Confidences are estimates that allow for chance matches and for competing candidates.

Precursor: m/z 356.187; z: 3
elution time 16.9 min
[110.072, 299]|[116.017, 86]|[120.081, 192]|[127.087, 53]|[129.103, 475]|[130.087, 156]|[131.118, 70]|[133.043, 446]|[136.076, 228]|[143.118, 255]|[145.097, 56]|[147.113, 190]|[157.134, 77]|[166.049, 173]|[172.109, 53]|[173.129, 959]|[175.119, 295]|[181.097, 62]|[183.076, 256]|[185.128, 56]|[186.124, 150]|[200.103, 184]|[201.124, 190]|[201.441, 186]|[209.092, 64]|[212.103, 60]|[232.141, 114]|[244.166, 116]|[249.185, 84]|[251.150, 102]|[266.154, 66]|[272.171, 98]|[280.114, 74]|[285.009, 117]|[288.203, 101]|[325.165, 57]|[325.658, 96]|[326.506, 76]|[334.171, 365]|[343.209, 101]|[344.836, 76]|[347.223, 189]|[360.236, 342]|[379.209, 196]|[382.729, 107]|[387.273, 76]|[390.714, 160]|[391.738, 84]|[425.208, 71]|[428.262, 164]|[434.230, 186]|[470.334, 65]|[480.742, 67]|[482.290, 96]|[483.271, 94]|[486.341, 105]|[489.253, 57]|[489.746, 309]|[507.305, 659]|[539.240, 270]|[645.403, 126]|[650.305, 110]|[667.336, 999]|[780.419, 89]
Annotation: 147.113 y1+ +K | 360.236 y3+ +GR | 507.305 y4+ +F | 667.336 y5+ +C(cam) | 334.171 y5++ | 780.419 y6+ +L | 390.714 y6++ | 434.230 y7++ +S | 200.103 b2+ +AQ | 129.103 y1-H2O+ | 130.087 y1-NH3+ | 343.209 y3-NH3+ | 650.305 y5-NH3+ | 325.658 y5-NH3++ | 489.253 y8-H2O++ | 489.746 y8-NH3++ | 183.076 b2-NH3+ | 172.109 a2+ | 120.081 F immonium | 133.043 C(cam) immonium
ID: AQSLC(cam)FGRK
ID confidence: 99%
Mods: carbamidomethylation on C5; Molecular formula: C45H75N15O13S; Monoisotopic mass: 1065.5389 Da; Backbone bonds with an ion: 6 of 8; Neutral mass: 1065.539 Da; Order taken from the database: A1-Q2, G7-R8

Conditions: The sample was prepared from Tenebrio molitor. Proteolytic enzyme: trypsin. Acquisition details: instrument Q Exactive HF, fragmentation HCD.